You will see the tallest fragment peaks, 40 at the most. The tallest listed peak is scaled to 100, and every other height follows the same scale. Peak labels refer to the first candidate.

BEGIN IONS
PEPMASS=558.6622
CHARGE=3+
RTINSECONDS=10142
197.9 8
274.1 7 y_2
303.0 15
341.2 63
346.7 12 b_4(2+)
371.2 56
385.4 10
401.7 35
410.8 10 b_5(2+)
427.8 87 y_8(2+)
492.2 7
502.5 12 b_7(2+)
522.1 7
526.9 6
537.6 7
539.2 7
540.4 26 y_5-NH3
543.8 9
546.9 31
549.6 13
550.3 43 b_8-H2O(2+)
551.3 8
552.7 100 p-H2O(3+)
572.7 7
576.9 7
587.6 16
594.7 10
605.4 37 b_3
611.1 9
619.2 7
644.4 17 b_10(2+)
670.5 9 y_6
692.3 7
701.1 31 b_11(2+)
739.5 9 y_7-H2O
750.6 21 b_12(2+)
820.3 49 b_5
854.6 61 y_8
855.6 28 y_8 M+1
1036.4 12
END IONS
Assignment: (tmt)-DFLSQPSLGLLVR (confident)
Mods: a TMT 6/10/11-plex tag on the N-terminus
Chemical formula: C74[13C]4H129N18[15N]O21
Theoretical neutral mass: 1672.9715 Da
Backbone bonds with an ion: 7 of 12
Protein's organism: Homo sapiens
Observed mass: 1672.965 Da
Order not shown by the fragments: D1-L3, P6-S7, L8-L10

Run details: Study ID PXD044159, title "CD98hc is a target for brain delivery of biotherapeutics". Derived from Homo sapiens. Proteins were cut into peptides with trypsin. Instrument: Orbitrap Fusion (fragmentation by CID). Fragment masses are of low resolution, good to about 0.5 m/z.